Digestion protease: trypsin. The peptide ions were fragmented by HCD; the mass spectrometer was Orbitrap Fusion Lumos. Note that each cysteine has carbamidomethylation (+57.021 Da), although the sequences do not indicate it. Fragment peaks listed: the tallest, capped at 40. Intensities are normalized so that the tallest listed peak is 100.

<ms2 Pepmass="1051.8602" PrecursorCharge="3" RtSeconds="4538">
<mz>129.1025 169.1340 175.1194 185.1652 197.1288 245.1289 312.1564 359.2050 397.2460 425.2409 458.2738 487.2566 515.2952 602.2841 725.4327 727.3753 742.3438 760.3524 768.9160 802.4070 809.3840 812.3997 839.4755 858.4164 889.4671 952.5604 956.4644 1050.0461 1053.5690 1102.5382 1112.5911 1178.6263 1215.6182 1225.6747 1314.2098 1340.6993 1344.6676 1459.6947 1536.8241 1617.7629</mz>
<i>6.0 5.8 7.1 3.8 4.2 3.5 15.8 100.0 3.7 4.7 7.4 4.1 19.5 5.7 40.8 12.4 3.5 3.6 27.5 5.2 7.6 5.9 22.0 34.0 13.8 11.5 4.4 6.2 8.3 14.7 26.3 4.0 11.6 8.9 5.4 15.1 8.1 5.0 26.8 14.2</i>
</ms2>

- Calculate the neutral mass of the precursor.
  That works out to 3152.559 Da: (m/z − 1.00728) × 3.

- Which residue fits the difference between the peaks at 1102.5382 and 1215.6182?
  Observed 113.0800, residue mass 113.0841, matched to leucine or isoleucine (L/I).

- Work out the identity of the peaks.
  169.1340 → int PV-28
175.1194 → y1
197.1288 → int PV
245.1289 → int PF
312.1564 → int PVD
359.2050 → y3
425.2409 → int PVDI
458.2738 → y4
487.2566 → int PFLE
515.2952 → y5
602.2841 → int PFLED
725.4327 → y7
727.3753 → b6
768.9160 → y14(2+)
809.3840 → b14(2+)
839.4755 → y8
858.4164 → b7
952.5604 → y9
1102.5382 → b9
1112.5911 → y10
1215.6182 → b10
1225.6747 → y11
1340.6993 → y12
1344.6676 → b11
1459.6947 → b12
1536.8241 → y14
1617.7629 → b14

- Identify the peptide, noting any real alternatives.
  VVRQEDMPFLEDGTPVDICLNPLGVPSR (confidence 99%)

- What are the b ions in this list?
  b6, b7, b9, b10, b11, b12 and b14.

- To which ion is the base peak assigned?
  The ion observed at m/z 359.2050 is y3. It represents the last 3 residues (PSR), charge 1+.